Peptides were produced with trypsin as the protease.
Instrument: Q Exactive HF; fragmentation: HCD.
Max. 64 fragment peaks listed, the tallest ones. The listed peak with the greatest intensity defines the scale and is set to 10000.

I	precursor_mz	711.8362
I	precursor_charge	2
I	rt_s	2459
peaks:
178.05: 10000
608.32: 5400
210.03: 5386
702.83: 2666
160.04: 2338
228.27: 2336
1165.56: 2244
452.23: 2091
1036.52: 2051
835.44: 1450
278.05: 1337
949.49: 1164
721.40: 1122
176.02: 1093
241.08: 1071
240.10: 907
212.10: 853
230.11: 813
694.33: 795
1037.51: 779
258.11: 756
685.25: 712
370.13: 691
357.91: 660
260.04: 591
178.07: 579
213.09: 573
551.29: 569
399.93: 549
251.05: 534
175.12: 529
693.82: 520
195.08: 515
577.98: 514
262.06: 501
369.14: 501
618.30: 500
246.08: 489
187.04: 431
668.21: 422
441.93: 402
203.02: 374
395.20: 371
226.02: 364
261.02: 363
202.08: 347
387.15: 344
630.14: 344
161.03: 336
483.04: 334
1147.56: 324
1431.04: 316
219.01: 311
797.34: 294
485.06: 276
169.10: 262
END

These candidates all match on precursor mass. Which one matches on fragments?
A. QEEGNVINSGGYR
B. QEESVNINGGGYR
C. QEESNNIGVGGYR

The answer is QEESNNIGVGGYR, option C.

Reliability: near certain, 99%
What each peak is: y1+ = 175.12, y3+ = 395.20, y4+ = 452.23, y5+ = 551.29, y6+ = 608.32, y7+ = 721.40, y8+ = 835.44, y9+ = 949.49, y10+ = 1036.52, y11+ = 1165.56, b2+ = 258.11, b3+ = 387.15, y11-H2O+ = 1147.56, b2-H2O+ = 240.10, b2-NH3+ = 241.08, b3-H2O+ = 369.14, b3-NH3+ = 370.13, b6-NH3+ = 685.25, b7-H2O+ = 797.34, a2+ = 230.11, prec-H2O++ = 702.83, int SN = 202.08